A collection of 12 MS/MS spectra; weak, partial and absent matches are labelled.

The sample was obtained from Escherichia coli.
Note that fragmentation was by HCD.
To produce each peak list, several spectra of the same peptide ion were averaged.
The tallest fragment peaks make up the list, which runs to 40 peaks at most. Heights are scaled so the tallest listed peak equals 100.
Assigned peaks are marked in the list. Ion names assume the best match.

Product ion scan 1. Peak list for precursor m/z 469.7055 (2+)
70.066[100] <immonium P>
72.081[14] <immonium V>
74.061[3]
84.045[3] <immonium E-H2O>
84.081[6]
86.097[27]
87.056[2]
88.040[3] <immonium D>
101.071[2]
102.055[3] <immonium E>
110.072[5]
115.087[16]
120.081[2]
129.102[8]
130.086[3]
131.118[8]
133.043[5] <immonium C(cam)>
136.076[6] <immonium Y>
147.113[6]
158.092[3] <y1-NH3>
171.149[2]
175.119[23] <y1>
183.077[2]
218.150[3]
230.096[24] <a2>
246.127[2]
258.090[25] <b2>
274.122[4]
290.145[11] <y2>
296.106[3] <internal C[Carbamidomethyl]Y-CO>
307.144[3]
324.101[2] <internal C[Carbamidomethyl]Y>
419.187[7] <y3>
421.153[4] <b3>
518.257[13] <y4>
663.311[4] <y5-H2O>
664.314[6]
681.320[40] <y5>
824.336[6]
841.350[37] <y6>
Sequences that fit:
  PC[Carbamidomethyl]YVEDR (very strong)
Chemical formula: C39H59N11O14S
Organism: Escherichia coli

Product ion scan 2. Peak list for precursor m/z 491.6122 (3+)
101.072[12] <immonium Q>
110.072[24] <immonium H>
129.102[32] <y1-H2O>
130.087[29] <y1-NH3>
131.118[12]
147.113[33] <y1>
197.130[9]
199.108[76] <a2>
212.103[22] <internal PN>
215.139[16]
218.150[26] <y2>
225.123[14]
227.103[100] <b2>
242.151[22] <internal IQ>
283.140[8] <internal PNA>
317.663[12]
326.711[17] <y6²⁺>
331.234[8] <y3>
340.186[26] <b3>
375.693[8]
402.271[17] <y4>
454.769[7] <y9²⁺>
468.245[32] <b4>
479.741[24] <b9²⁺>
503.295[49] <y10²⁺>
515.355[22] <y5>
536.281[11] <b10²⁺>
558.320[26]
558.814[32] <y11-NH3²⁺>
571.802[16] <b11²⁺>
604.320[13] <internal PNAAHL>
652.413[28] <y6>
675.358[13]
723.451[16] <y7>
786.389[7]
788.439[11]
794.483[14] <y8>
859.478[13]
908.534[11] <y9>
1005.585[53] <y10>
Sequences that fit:
  PEIQPNAAHLALAK (very strong)
Chemical formula: C66H109N19O19
Organism: Escherichia coli

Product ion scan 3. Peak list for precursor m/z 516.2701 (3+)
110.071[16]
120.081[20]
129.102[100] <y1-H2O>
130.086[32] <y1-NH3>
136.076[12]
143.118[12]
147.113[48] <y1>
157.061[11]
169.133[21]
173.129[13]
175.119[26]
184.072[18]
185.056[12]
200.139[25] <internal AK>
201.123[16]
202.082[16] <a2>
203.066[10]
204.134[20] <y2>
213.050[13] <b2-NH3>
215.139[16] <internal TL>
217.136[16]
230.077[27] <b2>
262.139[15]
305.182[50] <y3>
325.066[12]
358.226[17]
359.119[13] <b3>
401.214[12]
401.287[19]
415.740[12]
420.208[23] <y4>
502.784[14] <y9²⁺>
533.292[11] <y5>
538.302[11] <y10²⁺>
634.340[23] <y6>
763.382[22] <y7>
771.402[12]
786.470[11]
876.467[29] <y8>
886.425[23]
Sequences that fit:
  NDELAKLETLDTGK (very strong)
Chemical formula: C65H111N17O26
Organism: Escherichia coli

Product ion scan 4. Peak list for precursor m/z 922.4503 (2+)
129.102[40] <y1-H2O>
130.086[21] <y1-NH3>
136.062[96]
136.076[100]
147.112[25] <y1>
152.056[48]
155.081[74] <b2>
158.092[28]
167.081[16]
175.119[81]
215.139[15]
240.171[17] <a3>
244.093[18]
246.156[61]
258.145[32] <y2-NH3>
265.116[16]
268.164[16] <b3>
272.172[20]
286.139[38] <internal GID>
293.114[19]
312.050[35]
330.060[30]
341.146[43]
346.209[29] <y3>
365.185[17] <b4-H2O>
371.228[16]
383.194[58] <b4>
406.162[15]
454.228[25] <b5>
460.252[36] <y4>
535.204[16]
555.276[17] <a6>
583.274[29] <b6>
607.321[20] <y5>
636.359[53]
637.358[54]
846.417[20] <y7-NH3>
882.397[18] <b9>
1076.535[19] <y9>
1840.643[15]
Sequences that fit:
  PGIDAENANVQQFNAQK (very strong)
Chemical formula: C78H122N24O28

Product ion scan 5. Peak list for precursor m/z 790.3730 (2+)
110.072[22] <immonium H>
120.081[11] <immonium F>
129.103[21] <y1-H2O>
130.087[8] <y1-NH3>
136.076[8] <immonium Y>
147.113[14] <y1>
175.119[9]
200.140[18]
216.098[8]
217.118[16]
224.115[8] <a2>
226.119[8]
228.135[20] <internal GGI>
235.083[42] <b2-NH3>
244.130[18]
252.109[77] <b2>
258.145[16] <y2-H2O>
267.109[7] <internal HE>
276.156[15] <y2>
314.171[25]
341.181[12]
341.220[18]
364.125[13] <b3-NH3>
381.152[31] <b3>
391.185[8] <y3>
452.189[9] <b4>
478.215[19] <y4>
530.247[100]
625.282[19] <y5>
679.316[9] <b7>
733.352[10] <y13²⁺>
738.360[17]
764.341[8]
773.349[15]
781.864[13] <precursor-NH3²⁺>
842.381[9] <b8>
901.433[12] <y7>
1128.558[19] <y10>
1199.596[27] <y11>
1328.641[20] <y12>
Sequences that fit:
  NHEAGGIYLFSDEK (very strong)
Chemical formula: C70H102N18O24

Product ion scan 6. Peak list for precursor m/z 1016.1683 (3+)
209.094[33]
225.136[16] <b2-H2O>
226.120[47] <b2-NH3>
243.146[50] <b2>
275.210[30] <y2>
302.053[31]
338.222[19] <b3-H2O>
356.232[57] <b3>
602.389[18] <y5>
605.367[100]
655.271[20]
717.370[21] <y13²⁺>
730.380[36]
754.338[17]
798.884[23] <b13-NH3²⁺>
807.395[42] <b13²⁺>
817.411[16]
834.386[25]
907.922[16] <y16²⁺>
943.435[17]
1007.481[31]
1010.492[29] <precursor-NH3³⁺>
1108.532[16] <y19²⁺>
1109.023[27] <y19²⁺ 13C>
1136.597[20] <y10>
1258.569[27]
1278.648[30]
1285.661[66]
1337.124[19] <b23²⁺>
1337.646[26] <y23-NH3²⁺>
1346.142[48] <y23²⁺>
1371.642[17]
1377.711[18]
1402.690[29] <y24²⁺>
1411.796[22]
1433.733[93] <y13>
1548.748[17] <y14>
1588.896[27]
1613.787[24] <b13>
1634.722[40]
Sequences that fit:
  NKISFQIHTYEHDPAETNFGDEVVKK (strong)
Chemical formula: C136H204N36O44
Organism: Escherichia coli

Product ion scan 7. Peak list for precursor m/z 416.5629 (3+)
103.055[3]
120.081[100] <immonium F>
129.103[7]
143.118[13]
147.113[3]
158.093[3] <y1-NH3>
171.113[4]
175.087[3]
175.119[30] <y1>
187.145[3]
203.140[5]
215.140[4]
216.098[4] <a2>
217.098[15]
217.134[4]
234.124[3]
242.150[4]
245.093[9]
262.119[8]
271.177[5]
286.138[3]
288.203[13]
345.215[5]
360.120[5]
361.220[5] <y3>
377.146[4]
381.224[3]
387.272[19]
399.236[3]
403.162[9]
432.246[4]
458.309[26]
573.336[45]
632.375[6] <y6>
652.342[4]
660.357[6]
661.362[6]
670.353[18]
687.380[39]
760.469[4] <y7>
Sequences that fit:
  NEPFKGTIVSR (strong)
Chemical formula: C55H90N16O17

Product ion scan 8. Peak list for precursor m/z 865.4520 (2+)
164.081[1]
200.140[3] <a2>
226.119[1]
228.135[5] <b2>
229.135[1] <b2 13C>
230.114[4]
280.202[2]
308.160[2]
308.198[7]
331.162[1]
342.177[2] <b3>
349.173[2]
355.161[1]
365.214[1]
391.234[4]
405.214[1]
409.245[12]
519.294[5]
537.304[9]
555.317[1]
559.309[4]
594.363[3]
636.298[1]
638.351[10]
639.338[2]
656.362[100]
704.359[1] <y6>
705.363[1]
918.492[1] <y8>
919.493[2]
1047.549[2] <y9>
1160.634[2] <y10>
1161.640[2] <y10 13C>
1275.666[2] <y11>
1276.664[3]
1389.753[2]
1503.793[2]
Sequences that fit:
  NLNLDLQ[Deamidated]TLTEEAVR (moderate)
  NLN[Deamidated]LDLQTLTEEAVR (very weak)
Organism: Escherichia coli

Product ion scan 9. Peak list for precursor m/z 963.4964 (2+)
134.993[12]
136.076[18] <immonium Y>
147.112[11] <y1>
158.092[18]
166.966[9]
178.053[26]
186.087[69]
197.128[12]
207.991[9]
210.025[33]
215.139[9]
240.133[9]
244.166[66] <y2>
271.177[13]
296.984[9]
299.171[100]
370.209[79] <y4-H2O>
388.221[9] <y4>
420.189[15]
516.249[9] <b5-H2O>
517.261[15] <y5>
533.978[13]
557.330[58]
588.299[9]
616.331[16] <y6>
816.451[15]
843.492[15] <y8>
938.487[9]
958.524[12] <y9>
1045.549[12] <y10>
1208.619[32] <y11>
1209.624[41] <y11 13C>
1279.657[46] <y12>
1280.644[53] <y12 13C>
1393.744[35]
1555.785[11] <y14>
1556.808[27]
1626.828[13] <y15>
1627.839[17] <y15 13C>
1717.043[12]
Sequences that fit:
  N[Deamidated]ALAYLAYSDKVVEGSPK (very strong)
Chemical formula: C87H136N20O29
Organism: Escherichia coli

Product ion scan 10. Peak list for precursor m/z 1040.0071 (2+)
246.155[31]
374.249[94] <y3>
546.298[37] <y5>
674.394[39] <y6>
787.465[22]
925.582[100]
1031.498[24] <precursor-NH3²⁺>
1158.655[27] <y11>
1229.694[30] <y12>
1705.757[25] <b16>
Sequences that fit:
  MTSC[Carbamidomethyl]NQQATAQALKGDARK (strong)
Chemical formula: C82H143N29O30S2
Organism: Escherichia coli

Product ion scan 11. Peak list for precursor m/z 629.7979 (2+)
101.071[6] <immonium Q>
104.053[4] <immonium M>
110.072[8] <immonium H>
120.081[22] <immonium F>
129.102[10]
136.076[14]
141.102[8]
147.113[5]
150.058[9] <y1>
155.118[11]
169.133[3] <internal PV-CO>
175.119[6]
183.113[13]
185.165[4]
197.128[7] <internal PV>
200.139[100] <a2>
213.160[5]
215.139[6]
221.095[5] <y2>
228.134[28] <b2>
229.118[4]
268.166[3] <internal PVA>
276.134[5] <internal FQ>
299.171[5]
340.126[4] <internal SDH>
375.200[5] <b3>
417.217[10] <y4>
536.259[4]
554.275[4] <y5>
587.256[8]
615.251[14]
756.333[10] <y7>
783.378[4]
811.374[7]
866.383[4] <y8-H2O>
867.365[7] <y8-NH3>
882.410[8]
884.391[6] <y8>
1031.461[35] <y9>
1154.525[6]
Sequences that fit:
  NIFQSDHPVAM (very strong)
Chemical formula: C55H83N15O17S
Organism: Escherichia coli

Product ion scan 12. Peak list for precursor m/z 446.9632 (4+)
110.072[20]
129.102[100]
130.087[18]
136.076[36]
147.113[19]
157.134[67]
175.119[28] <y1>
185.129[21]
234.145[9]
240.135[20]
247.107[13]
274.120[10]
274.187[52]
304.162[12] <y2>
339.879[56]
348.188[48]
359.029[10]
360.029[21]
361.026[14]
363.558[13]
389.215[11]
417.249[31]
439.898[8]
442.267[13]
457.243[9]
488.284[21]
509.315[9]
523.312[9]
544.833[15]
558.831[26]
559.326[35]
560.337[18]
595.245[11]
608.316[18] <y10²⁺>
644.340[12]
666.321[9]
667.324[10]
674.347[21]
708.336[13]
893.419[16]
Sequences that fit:
  N[Deamidated]DNPQAASRPWDKER (very weak)
  NDN[Deamidated]PQAASRPWDKER (very weak)